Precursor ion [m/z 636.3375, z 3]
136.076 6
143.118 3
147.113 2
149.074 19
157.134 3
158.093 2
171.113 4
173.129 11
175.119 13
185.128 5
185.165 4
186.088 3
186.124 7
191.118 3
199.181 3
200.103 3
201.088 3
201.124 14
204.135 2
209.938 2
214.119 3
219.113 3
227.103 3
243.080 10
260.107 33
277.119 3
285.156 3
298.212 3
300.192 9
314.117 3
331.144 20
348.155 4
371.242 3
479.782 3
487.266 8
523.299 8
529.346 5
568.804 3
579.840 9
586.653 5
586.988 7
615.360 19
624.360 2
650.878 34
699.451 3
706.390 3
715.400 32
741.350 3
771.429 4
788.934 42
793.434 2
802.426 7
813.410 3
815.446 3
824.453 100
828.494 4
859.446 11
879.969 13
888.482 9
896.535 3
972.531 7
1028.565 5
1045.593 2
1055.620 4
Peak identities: {"int GL-CO": 143.118, "int AL-CO": 157.134, "y1-NH3": 158.093, "int GL": 171.113, "int LS-CO": 173.129, "y1": 175.119, "int AL": 185.128, "y3²⁺": 186.124, "int AF-CO": 191.118, "int QA": 200.103, "int EA": 201.088, "int LS": 201.124, "int AF": 219.113, "b2-NH3": 243.080, "b2": 260.107, "int FE": 277.119, "b3-NH3": 314.117, "b3": 331.144, "int AFE": 348.155, "y3": 371.242, "y9²⁺": 479.782, "y10²⁺": 523.299, "y11²⁺": 579.840, "y12²⁺": 615.360, "y6-NH3": 624.360, "y13²⁺": 650.878, "y14-H2O²⁺": 706.390, "y14²⁺": 715.400, "y7-NH3": 771.429, "y15²⁺": 788.934, "y16-H2O²⁺": 815.446, "y16²⁺": 824.453, "y17-NH3²⁺": 879.969, "y17²⁺": 888.482, "y10-NH3": 1028.565, "y10": 1045.593}
Potential peptides:
- MQAFEAALSGLFGGRPVR (99%)
Modifications: none
Calculated monoisotopic mass: 1905.9883 Da
Error: +1.2 ppm
Matched intensity: 76%
Source protein: DegT/DnrJ/EryC1/StrS aminotransferase family protein (H16_B1639, Q0K0Q0)
Residues: 39-56
Species: Cupriavidus necator
Observed mass: 1905.991 Da

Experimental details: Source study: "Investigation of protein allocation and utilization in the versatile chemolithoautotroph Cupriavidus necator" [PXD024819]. This one is from Cupriavidus necator H16. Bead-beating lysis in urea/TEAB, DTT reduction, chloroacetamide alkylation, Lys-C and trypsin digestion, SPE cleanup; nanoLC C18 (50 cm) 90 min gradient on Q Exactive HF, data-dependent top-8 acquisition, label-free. Sample details: strain: H16 (DSM 428); genome: GCA_000009285.2; material: whole cells; setting: chemostat steady state; medium: minimal medium, ammonium limitation (fructose carbon source); dilution rate: 0.25 per hour. Digested with trypsin. These are HCD spectra acquired on Q Exactive HF.